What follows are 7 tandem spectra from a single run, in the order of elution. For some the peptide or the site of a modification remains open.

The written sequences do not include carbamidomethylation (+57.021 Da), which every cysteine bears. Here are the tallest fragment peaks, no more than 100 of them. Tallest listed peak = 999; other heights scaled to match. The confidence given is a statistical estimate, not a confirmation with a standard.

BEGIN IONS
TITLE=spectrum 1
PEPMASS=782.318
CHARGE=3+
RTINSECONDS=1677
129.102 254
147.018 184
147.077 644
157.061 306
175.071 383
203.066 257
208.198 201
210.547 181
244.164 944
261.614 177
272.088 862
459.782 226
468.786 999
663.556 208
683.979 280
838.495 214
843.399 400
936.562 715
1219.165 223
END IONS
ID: SSDSDS[+79.9663]DSSSEDEPPKNQKPK as its M+1 isotope, 20%; SS[+79.9663]DSDSDSSSEDEPPKNQKPK as its M+1 isotope, 10%; SSDS[+79.9663]DSDSSSEDEPPKNQKPK as its M+1 isotope, 5%; SSDSDSDSSS[+79.9663]EDEPPKNQKPK as its M+1 isotope, 5%; anything else, 60%
Observed mass: 2343.932 Da (M+1 peak)
Assigned peaks for the first candidate: 244.164 y2 | 936.562 y8 | 468.786 y8^2+ | 843.399 y15^2+ | 175.071 b2 | 129.102 y1-H2O | 157.061 b2-H2O | 272.088 b3-H2O | 147.077 a2 | 203.066 internal-SD

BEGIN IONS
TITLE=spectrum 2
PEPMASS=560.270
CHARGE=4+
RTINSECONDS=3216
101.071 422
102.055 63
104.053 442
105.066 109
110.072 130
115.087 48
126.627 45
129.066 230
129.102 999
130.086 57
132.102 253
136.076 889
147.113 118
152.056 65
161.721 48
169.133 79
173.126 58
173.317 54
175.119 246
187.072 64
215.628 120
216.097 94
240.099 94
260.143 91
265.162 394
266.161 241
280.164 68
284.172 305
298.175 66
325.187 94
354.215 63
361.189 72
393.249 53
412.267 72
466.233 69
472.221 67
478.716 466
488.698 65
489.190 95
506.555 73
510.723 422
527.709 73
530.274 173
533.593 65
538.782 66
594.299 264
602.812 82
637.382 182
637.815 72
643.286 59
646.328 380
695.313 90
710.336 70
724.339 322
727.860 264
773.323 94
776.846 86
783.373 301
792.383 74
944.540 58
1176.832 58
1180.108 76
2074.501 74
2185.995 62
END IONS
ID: MKTPVQYSQQQNS[+79.9663]PQKHK as its M+1 isotope, 98%
Calculated monoisotopic mass: 2236.0460 Da; Intensity explained: 51%; Observed mass: 2237.051 Da (M+1 peak); Order taken from the database: M1-K2, P4-Q6, S8-S13, P14-Q15
Assigned peaks: 147.113 y1 | 284.172 y2 | 412.267 y3 | 637.382 y5 | 695.313 y11^2+ | 776.846 y12^2+ | 260.143 b2 | 361.189 b3 | 129.102 y1-H2O | 130.086 y1-NH3 | 266.161 y2-H2O | 538.782 y9-H3PO4^2+ | 602.812 y10-H3PO4^2+ | 643.286 y10-NH3^2+ | 646.328 y11-H3PO4^2+ | 727.860 y12-H3PO4^2+ | 280.164 internal-TPV-H2O | 298.175 internal-TPV | 325.187 internal-PVQ | 354.215 internal-PQK | 101.071 imm(Q) | 104.053 imm(M) | 110.072 imm(H) | 136.076 imm(Y)

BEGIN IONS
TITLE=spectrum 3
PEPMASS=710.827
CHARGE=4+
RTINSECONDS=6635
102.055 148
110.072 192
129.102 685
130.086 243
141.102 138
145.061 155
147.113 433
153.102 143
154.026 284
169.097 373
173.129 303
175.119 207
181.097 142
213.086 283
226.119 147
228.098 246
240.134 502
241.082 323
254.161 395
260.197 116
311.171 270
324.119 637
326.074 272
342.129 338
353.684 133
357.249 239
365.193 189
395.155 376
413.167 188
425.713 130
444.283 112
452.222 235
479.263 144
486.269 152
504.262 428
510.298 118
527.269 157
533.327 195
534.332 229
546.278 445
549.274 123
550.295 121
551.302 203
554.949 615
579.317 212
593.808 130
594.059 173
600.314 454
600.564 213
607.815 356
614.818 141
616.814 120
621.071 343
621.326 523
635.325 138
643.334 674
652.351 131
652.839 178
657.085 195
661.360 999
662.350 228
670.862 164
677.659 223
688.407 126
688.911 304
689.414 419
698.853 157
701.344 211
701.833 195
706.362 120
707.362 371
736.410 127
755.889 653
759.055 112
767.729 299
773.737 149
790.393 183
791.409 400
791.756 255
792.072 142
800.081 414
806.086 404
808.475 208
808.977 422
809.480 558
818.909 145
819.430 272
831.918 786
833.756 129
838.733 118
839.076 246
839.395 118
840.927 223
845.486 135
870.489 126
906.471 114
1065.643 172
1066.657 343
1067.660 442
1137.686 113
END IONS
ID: SGT[+79.9663]PPRQGSITS[+79.9663]PQANEQSVTPQRR as its M+1 isotope, 90%; S[+79.9663]GTPPRQGSITS[+79.9663]PQANEQSVTPQRR as its M+1 isotope, 5%
Calculated monoisotopic mass: 2838.2811 Da; Intensity explained: 18%; Observed mass: 2839.279 Da (M+1 peak); Order taken from the database: S1-G2, P4-T11, N16-E17, Q18-R24
Assigned peaks for the first candidate: 175.119 y1 | 486.269 y8^2+ | 607.815 y10^2+ | 643.334 y11^2+ | 707.362 y12^2+ | 755.889 y13^2+ | 504.262 y13^3+ | 839.395 y14^2+ | 145.061 b2 | 326.074 b3 | 698.853 y12-NH3^2+ | 790.393 y14-H3PO4^2+ | 840.927 y15-H3PO4^2+ | 228.098 b3-H3PO4 | 706.362 b7-H3PO4 | 353.684 b7-H3PO4^2+ | 425.713 b9-H3PO4^2+ | 102.055 imm(E)

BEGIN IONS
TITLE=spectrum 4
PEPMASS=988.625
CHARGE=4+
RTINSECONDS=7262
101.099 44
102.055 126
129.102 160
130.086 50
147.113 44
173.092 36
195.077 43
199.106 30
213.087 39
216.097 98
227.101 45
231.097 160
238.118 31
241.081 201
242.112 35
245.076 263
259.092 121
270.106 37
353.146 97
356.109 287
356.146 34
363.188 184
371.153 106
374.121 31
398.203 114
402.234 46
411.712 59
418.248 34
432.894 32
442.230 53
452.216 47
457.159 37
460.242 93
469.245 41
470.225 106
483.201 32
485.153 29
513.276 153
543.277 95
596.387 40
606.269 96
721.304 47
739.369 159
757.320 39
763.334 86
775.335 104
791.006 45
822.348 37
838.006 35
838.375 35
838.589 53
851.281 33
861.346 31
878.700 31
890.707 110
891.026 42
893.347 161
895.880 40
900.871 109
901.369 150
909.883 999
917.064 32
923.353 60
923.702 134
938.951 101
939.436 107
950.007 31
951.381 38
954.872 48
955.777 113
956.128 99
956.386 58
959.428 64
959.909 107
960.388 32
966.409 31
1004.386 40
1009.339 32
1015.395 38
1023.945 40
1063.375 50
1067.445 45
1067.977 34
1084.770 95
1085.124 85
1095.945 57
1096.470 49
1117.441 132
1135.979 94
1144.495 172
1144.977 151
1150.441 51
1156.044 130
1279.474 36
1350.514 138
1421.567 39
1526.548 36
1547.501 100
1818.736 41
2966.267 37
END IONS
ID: EEDEPEERS[+79.9663]GDET[+79.9663]PGSEVPGDKAAEEQGDDQDSEK as its M+1 isotope, 95%
Calculated monoisotopic mass: 3949.4696 Da; Intensity explained: 56%; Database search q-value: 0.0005; Observed mass: 3950.471 Da (M+1 peak); Order taken from the database: E4-T13, P14-G15, G20-D21, E26-Q27, G28-D29, Q31-D32, S33-E34
Assigned peaks: 147.113 y1 | 363.188 y3 | 606.269 y5 | 721.304 y6 | 893.347 y8 | 1150.441 y10 | 1279.474 y11 | 1350.514 y12 | 1421.567 y13 | 775.335 y14^2+ | 861.346 y16^2+ | 1818.736 y17 | 909.883 y17^2+ | 959.428 y18^2+ | 1023.945 y19^2+ | 1067.445 y20^2+ | 1144.495 y22^2+ | 763.334 y22^3+ | 259.092 b2 | 374.121 b3 | 129.102 y1-H2O | 130.086 y1-NH3 | 173.092 y3-H2O^2+ | 1004.386 y9-NH3 | 900.871 y17-H2O^2+ | 901.369 y17-NH3^2+ | 1135.979 y22-NH3^2+ | 241.081 b2-H2O | 356.109 b3-H2O | 485.153 b4-H2O | 102.055 a1 | 231.097 a2 | 199.106 internal-EP-CO | 227.101 internal-EP | 242.112 internal-PGS | 245.076 internal-ED | 270.106 internal-PGD | 356.146 internal-EPE | 371.153 internal-PGSE | 398.203 internal-PGDK | 470.225 internal-PGSEV

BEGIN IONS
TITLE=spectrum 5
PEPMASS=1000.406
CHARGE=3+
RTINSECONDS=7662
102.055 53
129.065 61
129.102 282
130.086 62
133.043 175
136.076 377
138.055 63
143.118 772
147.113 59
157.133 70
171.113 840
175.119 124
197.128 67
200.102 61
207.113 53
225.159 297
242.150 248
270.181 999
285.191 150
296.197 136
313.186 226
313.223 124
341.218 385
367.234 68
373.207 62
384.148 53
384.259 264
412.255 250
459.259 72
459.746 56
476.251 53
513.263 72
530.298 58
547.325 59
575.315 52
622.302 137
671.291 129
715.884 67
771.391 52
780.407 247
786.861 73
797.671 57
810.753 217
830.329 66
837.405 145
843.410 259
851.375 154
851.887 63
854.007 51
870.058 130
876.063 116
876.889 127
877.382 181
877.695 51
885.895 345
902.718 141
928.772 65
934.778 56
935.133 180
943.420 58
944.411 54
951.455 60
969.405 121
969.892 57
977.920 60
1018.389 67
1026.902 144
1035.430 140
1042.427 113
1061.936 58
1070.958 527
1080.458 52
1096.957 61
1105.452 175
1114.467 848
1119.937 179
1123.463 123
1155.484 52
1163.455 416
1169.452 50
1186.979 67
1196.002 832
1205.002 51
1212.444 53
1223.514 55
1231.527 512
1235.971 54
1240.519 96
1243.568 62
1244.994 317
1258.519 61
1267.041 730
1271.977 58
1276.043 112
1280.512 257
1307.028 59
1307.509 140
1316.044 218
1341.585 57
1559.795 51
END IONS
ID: GLVAAYSGES[+79.9663]DS[+79.9663]EEEQERGGPEREEK as its M+1 isotope, 90%
Calculated monoisotopic mass: 2997.1914 Da; Intensity explained: 38%; Observed mass: 2998.196 Da (M+1 peak); Order taken from the database: G1-L2, S7-E13, E14-E25
Assigned peaks: 147.113 y1 | 786.861 y13^2+ | 1212.444 y20^2+ | 171.113 b2 | 270.181 b3 | 341.218 b4 | 412.255 b5 | 575.315 b6 | 129.102 y1-H2O | 130.086 y1-NH3 | 885.895 y15-H3PO4^2+ | 1026.902 y17-H3PO4^2+ | 1119.937 y19-H3PO4^2+ | 1163.455 y20-H3PO4^2+ | 1244.994 y21-H3PO4^2+ | 1280.512 y22-H3PO4^2+ | 143.118 a2 | 313.223 a4 | 384.259 a5 | 547.325 a6 | 242.150 internal-VAA | 102.055 imm(E) | 136.076 imm(Y)

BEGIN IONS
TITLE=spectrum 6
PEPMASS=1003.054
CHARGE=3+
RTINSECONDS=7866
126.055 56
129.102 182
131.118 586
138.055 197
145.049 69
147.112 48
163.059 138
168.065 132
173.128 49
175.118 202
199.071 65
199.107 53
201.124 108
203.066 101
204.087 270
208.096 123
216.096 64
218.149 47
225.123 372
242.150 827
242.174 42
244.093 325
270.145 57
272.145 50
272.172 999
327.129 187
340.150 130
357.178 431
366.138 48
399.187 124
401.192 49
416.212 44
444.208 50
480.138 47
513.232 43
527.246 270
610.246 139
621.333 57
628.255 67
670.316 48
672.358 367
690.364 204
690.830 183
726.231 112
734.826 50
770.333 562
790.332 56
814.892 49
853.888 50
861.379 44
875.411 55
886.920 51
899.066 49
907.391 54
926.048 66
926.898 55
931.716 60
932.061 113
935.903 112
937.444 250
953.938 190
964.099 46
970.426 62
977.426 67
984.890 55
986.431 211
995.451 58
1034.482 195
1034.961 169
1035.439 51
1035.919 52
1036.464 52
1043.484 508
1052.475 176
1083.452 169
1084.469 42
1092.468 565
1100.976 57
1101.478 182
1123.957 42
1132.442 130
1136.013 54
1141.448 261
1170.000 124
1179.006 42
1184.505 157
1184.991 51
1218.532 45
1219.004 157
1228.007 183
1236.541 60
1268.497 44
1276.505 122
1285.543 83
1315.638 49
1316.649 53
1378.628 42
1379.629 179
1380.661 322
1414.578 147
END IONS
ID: LQDSS[+79.9663]DPDTGSEEEGSSRLS[+79.9663]PPHS[+79.9663]PR, 70%; LQDSS[+79.9663]DPDTGSEEEGSS[+79.9663]RLSPPHS[+79.9663]PR, 10%; LQDSS[+79.9663]DPDTGSEEEGS[+79.9663]SRLSPPHS[+79.9663]PR, 10%; LQDS[+79.9663]SDPDTGSEEEGSSRLS[+79.9663]PPHS[+79.9663]PR, 5%
Observed mass: 3006.140 Da
Assigned peaks for the first candidate: 175.118 y1 | 272.172 y2 | 770.333 y6 | 984.890 y17^2+ | 1035.439 y18^2+ | 1141.448 y20^2+ | 242.150 b2 | 357.178 b3 | 444.208 b4 | 726.231 b6 | 1035.919 b19^2+ | 672.358 y6-H3PO4 | 1276.505 y10-NH3 | 670.316 y12-H3PO4^2+ | 734.826 y13-H3PO4^2+ | 907.391 y16-H3PO4^2+ | 935.903 y17-H3PO4^2+ | 986.431 y18-H3PO4^2+ | 1092.468 y20-H3PO4^2+ | 1132.442 y20-H2O^2+ | 225.123 b2-NH3 | 340.150 b3-NH3 | 513.232 b5-H3PO4 | 628.255 b6-H3PO4 | 416.212 a4

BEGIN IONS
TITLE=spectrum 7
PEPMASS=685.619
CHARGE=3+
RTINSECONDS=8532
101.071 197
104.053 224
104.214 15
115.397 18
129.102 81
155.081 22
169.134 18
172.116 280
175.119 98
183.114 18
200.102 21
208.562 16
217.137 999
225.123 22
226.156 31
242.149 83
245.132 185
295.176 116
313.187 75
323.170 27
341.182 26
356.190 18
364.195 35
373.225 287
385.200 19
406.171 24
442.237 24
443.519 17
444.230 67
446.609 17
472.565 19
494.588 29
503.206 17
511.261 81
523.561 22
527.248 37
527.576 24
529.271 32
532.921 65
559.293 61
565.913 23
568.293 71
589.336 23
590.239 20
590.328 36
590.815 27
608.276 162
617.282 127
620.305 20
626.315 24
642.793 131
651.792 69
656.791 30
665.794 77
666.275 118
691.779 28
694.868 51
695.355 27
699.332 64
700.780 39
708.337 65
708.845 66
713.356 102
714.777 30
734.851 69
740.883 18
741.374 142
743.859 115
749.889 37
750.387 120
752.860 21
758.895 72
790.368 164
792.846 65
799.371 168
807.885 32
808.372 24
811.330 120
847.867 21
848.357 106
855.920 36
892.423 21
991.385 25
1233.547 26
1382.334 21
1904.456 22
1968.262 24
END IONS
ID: MLQAIS[+79.9663]PKQS[+79.9663]PSSS[+79.9663]PTR, 80%; MLQAIS[+79.9663]PKQS[+79.9663]PSS[+79.9663]SPTR, 5%
Observed mass: 2053.835 Da
Assigned peaks for the first candidate: 175.119 y1 | 373.225 y3 | 811.330 y7 | 406.171 y7^2+ | 666.275 y11^2+ | 245.132 b2 | 444.230 b4 | 356.190 y3-NH3 | 442.237 y4-H3PO4 | 529.271 y5-H3PO4 | 713.356 y7-H3PO4 | 1233.547 y11-H3PO4 | 617.282 y11-H3PO4^2+ | 700.780 y12-H3PO4^2+ | 217.137 a2 | 200.102 internal-QA | 226.156 internal-PK | 242.149 internal-LQ | 313.187 internal-LQA | 101.071 imm(Q) | 104.053 imm(M)

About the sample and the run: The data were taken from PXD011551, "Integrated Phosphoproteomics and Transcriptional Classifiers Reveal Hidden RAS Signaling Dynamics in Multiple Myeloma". Sampled organism(s): Homo sapiens. Experimental condition: health: multiple myeloma; strain: AMO-1; extract: phosphopeptide enrichment (Fe3+-IMAC). Cleaved with trypsin. Instrument = Q Exactive Plus; fragmentation = HCD.